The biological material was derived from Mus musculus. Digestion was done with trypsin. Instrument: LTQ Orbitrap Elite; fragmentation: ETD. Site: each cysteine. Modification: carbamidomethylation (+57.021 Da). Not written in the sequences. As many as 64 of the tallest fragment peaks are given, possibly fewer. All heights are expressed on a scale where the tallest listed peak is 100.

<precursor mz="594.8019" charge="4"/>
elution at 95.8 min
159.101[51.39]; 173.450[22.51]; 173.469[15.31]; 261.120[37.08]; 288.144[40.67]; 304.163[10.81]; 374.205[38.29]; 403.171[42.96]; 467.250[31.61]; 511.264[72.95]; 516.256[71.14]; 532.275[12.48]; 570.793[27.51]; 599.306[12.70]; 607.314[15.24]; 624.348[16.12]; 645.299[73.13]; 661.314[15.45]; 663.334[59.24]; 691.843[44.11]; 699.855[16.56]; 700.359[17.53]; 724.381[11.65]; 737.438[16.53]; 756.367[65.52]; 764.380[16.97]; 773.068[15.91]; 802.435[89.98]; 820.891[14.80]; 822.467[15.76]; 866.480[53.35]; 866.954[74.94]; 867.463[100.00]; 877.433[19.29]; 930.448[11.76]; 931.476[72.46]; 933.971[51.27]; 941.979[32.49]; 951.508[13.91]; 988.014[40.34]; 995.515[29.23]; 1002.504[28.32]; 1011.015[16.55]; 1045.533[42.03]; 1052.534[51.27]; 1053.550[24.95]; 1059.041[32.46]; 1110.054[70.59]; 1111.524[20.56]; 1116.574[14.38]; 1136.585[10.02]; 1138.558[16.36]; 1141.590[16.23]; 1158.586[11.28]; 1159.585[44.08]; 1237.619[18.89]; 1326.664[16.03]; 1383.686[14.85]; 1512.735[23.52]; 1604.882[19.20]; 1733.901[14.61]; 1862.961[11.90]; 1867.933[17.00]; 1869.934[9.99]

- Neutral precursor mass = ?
  2375.178 Da, which is the difference m/z − 1.00728 multiplied by 4.

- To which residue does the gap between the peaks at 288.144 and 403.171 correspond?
  Gap of 115.027 observed, consistent with residue mass 115.027 for aspartate (D).

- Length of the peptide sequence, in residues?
  A total of 20 residues.

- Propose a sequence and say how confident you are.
    ENLHLLEEGQGLPREELDER - 99%

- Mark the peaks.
  c15(2+) isotope = 867.463; c14(2+) = 802.435; c15(2+) = 866.954; z5 = 645.299; c4 = 511.264; c16(2+) = 931.476; z4 = 516.256; c19(2+) = 1110.054; z13(2+) = 756.367; z11(2+) = 663.334; c7 = 866.480; z1 = 159.101; z16(2+) = 933.971; c9 = 1052.534; z12(2+) = 691.843; z3 = 403.171; c18(2+) = 1045.533; z2 = 288.144; c17(2+) = 988.014; c3 = 374.205; c2 = 261.120; z18(2+) = 1059.041; c8 = 995.515; z17(2+) = 1002.504; z9(2+) = 570.793; z13+H = 1512.735; z15(2+) = 877.433; c11 = 1237.619; c6 = 737.438; z9+H = 1141.590; c5 = 624.348; z11+H = 1326.664; y5 = 661.314; z12+H = 1383.686; z14(2+) = 820.891; z10(2+) = 599.306; y4 = 532.275; z7 = 930.448; c13(2+) = 724.381; y2 = 304.163

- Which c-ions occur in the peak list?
  c2, c3, c4, c5, c6, c7, c8, c9, c11, c13, c14, c15, c16, c17, c18 and c19.